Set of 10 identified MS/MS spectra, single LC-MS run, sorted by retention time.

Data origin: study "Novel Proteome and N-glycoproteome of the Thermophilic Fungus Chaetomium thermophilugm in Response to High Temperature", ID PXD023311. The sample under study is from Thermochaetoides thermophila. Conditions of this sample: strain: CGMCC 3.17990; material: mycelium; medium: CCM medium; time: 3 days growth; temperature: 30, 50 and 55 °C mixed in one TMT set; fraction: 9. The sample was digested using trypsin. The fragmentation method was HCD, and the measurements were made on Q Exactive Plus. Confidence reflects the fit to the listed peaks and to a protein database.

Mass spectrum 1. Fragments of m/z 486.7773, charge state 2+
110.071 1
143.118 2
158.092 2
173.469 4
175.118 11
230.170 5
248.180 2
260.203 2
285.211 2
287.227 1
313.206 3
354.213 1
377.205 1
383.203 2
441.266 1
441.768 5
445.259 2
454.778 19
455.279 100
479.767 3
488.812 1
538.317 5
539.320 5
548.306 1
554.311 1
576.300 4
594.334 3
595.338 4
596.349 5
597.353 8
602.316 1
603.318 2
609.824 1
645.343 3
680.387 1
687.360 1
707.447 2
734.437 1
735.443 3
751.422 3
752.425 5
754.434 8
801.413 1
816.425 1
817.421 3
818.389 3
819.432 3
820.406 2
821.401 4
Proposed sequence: (tmt)-M(ox)PAGPVR (very likely)
Modified residues: a TMT 6/10/11-plex tag on the N-terminus and oxidation on M1; Share of listed intensity explained: 20%; Measured neutral mass: 971.540 Da; Order taken from the database: P2-G4, P5-V6
Fragment annotation: y1 (175.118); y6 (596.349); b1 (377.205); b4 (602.316); y1-NH3 (158.092); y3-NH3 (354.213); b4-CH4SO (538.317); b6-CH4SO (734.437); prec-CH4SO++ (454.778); tag ion (230.170)

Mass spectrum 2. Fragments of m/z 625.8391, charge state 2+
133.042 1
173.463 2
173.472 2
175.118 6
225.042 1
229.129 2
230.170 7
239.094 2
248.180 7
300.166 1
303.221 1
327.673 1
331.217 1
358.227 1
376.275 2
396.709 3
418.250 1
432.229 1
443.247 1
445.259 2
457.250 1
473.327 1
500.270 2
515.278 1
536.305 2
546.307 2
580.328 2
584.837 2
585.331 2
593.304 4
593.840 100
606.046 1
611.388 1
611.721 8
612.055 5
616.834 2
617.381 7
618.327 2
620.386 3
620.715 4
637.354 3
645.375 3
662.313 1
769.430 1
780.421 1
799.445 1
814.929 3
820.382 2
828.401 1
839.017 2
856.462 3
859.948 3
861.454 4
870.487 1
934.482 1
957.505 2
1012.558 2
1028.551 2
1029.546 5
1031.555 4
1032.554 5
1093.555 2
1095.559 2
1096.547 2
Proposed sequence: (tmt)-TSQVM(ox)AAAAR (very likely)
Modified residues: a TMT 6/10/11-plex tag on the N-terminus and oxidation on M5; Share of listed intensity explained: 56%; Measured neutral mass: 1249.664 Da; Order taken from the database: M5-A7
Fragment annotation: y1 (175.118); b1 (331.217); b2 (418.250); b3 (546.307); b4 (645.375); b7 (934.482); y2-NH3 (229.129); y3-NH3 (300.166); y8-CH4SO (769.430); y9-CH4SO (856.462); b6-CH4SO (799.445); b7-CH4SO (870.487); b9-CH4SO (1012.558); a1 (303.221); a4 (617.381); prec-CH4SO++ (593.840); prec-H2O++ (616.834); tag ion (230.170)

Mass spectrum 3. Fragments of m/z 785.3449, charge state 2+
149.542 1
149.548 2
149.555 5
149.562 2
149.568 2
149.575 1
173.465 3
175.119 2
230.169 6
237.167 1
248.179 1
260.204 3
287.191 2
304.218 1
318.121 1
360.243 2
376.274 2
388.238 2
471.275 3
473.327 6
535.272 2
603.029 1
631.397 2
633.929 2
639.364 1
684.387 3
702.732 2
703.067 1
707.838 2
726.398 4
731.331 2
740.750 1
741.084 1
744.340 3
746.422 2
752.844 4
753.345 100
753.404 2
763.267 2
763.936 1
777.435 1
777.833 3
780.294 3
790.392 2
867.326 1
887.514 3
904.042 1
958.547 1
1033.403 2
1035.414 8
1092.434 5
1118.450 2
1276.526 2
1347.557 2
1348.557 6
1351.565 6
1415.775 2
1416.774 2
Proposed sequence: (tmt)-GTM(ox)PASPC(cam)GMC(cam)R (very likely)
Modified residues: a TMT 6/10/11-plex tag on the N-terminus, oxidation on M3, carbamidomethylation on C8 and carbamidomethylation on C11; Share of listed intensity explained: 60%; Measured neutral mass: 1568.675 Da; Order taken from the database: P4-A5, P7-C11
Fragment annotation: y1 (175.119); y6 (780.294); y7 (867.326); y9 (1035.414); b1 (287.191); b2 (388.238); b3 (535.272); b6 (790.392); y2-NH3 (318.121); y6-NH3 (763.267); y10-CH4SO (1118.450); b3-CH4SO (471.275); b5-CH4SO (639.364); b6-CH4SO (726.398); a2 (360.243); prec-CH4SO++ (753.345); tag ion (230.169)

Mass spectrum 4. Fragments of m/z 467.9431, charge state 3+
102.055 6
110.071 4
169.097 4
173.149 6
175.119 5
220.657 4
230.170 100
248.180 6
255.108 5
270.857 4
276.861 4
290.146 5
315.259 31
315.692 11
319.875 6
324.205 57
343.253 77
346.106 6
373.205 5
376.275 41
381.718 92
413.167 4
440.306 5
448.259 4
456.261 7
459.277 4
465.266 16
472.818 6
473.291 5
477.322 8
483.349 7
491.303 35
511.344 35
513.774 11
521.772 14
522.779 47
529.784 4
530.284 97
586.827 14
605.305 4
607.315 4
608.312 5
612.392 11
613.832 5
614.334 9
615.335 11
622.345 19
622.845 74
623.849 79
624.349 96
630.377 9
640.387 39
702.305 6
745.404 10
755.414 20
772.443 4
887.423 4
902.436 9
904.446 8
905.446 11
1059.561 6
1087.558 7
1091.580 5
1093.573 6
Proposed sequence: (tmt)-LPAEDRDK(tmt) (very likely)
Modified residues: a TMT 6/10/11-plex tag on the N-terminus and a TMT 6/10/11-plex tag on K8; Share of listed intensity explained: 58%; Measured neutral mass: 1400.807 Da; Order taken from the database: none
Fragment annotation: y1 (376.275); y2 (491.303); y3++ (324.205); y4++ (381.718); y7 (1059.561); y7++ (530.284); b1 (343.253); b2 (440.306); b3 (511.344); b4 (640.387); b5 (755.414); b6++ (456.261); b7++ (513.774); y2-H2O (473.291); y3-NH3 (630.377); y3-NH3++ (315.692); y4-NH3 (745.404); y4-NH3++ (373.205); y7-NH3++ (521.772); a1 (315.259); a3 (483.349); a4 (612.392); int(PA) (169.097); int(PAED) (413.167); Imm-E (102.055); tag ion (230.170)

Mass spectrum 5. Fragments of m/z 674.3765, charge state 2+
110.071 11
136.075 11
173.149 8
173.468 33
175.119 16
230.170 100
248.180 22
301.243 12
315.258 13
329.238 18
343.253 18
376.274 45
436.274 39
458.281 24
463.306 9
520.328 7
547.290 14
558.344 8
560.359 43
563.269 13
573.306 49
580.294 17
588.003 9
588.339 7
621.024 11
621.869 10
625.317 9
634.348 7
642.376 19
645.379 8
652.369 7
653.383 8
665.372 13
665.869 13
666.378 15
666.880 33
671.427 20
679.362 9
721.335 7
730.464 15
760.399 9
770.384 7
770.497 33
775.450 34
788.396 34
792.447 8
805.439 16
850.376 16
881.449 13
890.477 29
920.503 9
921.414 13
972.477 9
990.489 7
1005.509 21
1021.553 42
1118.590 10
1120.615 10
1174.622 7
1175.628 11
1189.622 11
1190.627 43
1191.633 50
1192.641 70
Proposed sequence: (tmt)-LDDTNPSK(tmt) (near certain)
Modified residues: a TMT 6/10/11-plex tag on the N-terminus and a TMT 6/10/11-plex tag on K8; Share of listed intensity explained: 37%; Measured neutral mass: 1346.738 Da; Order taken from the database: T4-N5
Fragment annotation: y1 (376.274); y2 (463.306); y3 (560.359); y5 (775.450); y6 (890.477); y7 (1005.509); b1 (343.253); b2 (458.281); b3 (573.306); b5 (788.396); b7 (972.477); b5-H2O (770.384); a1 (315.258); a5 (760.399); prec-H2O++ (665.372); prec-NH3++ (665.869); tag ion (230.170)

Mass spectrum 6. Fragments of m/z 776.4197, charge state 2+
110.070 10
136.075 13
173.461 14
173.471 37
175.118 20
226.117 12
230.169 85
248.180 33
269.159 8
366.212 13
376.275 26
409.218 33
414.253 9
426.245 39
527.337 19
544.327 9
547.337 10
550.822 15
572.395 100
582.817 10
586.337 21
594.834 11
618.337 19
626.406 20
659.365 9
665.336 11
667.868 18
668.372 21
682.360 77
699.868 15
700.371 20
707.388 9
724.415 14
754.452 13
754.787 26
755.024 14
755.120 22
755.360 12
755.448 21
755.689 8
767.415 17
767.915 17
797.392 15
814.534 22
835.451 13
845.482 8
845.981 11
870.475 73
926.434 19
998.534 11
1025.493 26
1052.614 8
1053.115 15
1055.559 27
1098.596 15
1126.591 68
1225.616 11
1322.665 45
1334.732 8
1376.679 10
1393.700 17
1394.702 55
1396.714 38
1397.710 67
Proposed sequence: (tmt)-PSLVEDQGAPPGR (near certain)
Modified residues: a TMT 6/10/11-plex tag on the N-terminus; Share of listed intensity explained: 43%; Measured neutral mass: 1550.825 Da; Order taken from the database: P10-G12
Fragment annotation: y1 (175.118); y4 (426.245); y7 (682.360); y8 (797.392); y9 (926.434); y10 (1025.493); y12 (1225.616); b2 (414.253); b3 (527.337); b4 (626.406); b5 (755.448); b6 (870.475); b7 (998.534); b8 (1055.559); b9 (1126.591); y4-NH3 (409.218); y7-NH3 (665.336); a9 (1098.596); prec-H2O++ (767.415); int(GAP) (226.117); tag ion (230.169); prec-H2O++ M+1 (767.915)

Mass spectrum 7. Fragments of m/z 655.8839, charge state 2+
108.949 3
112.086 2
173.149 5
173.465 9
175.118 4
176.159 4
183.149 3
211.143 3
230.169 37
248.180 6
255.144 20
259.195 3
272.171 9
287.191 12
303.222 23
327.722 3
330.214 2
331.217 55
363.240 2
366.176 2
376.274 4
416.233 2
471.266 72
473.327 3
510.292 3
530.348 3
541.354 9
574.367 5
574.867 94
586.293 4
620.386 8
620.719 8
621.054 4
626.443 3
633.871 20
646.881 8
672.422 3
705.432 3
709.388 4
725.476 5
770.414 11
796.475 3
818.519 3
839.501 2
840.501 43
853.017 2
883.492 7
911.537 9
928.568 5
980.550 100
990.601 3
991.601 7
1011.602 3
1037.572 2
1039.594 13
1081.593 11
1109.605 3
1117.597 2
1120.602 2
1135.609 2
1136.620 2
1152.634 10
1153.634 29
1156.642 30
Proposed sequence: (tmt)-TPLLADAQPR (near certain)
Modified residues: a TMT 6/10/11-plex tag on the N-terminus; Share of listed intensity explained: 57%; Measured neutral mass: 1309.753 Da; Order taken from the database: L4-A5
Fragment annotation: y1 (175.118); y2 (272.171); y4 (471.266); y5 (586.293); y7 (770.414); y8 (883.492); y9 (980.550); b1 (331.217); b3 (541.354); b5 (725.476); b6 (840.501); b7 (911.537); b8 (1039.594); y2-NH3 (255.144); a1 (303.222); a8 (1011.602); prec-H2O++ (646.881); int(PL-CO) (183.149); int(PL) (211.143); int(PLLAD) (510.292); Imm-R-NH3 (112.086); tag ion (230.169)

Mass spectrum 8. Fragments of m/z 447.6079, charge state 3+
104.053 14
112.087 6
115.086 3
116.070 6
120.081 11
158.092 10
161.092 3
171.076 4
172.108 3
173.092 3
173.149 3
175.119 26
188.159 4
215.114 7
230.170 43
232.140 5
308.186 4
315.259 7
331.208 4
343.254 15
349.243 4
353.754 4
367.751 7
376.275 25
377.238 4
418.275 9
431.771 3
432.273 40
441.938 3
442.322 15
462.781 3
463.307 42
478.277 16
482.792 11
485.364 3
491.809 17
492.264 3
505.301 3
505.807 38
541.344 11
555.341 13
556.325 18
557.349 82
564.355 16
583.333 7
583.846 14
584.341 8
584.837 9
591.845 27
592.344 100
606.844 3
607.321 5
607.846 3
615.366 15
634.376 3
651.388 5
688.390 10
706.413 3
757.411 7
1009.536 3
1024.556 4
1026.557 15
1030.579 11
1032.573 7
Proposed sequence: (tmt)-FK(tmt)EFVGR (near certain)
Modified residues: a TMT 6/10/11-plex tag on the N-terminus and a TMT 6/10/11-plex tag on K2; Share of listed intensity explained: 32%; Measured neutral mass: 1339.802 Da; Order taken from the database: none
Fragment annotation: y1 (175.119); y2 (232.140); y3 (331.208); y4 (478.277); y5 (607.321); y6++ (482.792); b1 (377.238); b2++ (367.751); b3++ (432.273); b4++ (505.807); b5++ (555.341); b6++ (583.846); y1-NH3 (158.092); y2-NH3 (215.114); a1 (349.243); int(K(tmt)EF) (634.376); Imm-R-NH3 (112.087); Imm-F (120.081); tag ion (230.170)

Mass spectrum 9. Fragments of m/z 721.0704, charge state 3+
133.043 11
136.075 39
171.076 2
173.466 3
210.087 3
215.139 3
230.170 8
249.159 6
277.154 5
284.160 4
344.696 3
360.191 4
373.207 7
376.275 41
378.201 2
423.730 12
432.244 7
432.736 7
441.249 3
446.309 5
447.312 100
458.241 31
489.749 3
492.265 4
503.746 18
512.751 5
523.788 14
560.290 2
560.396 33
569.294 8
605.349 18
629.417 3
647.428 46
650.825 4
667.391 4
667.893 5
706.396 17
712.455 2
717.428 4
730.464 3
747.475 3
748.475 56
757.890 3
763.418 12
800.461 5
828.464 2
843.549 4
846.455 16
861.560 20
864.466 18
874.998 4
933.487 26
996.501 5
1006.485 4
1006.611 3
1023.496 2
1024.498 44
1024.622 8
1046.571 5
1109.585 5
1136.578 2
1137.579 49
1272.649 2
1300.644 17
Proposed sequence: (tmt)-DFLTGTC(cam)LYLTSLAK(tmt) (near certain)
Modified residues: a TMT 6/10/11-plex tag on the N-terminus, carbamidomethylation on C7 and a TMT 6/10/11-plex tag on K15; Share of listed intensity explained: 75%; Measured neutral mass: 2160.189 Da; Order taken from the database: D1-F2
Fragment annotation: y1 (376.275); y2 (447.312); y3 (560.396); y4 (647.428); y5 (748.475); y6 (861.560); y7 (1024.622); b2 (492.265); b3 (605.349); b4 (706.396); b5 (763.418); b6 (864.466); b7 (1024.498); b8 (1137.579); b9 (1300.644); y4-H2O (629.417); y5-H2O (730.464); y6-H2O (843.549); y7-H2O (1006.611); b6-H2O (846.455); b7-H2O (1006.485); a7 (996.501); a8 (1109.585); a9 (1272.649); int(LT) (215.139); int(LY-CO) (249.159); int(LY) (277.154); int(YLT-H2O) (360.191); int(LTGT) (373.207); int(YLT) (378.201); Imm-C(cam) (133.043); Imm-Y (136.075); tag ion (230.170)

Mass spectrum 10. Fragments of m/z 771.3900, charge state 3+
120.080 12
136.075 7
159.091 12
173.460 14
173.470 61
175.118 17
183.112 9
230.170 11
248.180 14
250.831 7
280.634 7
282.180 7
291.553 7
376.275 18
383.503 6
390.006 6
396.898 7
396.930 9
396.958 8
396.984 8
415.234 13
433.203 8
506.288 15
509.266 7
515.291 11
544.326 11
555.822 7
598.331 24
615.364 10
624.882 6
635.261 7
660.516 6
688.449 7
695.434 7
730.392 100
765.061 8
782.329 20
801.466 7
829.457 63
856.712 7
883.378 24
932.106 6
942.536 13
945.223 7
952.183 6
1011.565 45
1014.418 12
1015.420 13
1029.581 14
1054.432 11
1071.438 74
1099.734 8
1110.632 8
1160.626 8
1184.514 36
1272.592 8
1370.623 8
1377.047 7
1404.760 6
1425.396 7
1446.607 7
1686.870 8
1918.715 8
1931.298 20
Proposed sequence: (tmt)-NSLADVLSVIGMTFSDEER (near certain)
Modified residues: a TMT 6/10/11-plex tag on the N-terminus; Share of listed intensity explained: 54%; Measured neutral mass: 2311.148 Da; Order taken from the database: N1-L3, S15-D16
Fragment annotation: y1 (175.118); y3 (433.203); y5 (635.261); y6 (782.329); y7 (883.378); y8 (1014.418); y9 (1071.438); y10 (1184.514); y12 (1370.623); b3 (544.326); b4 (615.364); b5 (730.392); b6 (829.457); b7 (942.536); b8 (1029.581); b8-H2O (1011.565); b9-H2O (1110.632); a6 (801.466); Imm-F (120.080); tag ion (230.170); y8 M+1 (1015.420)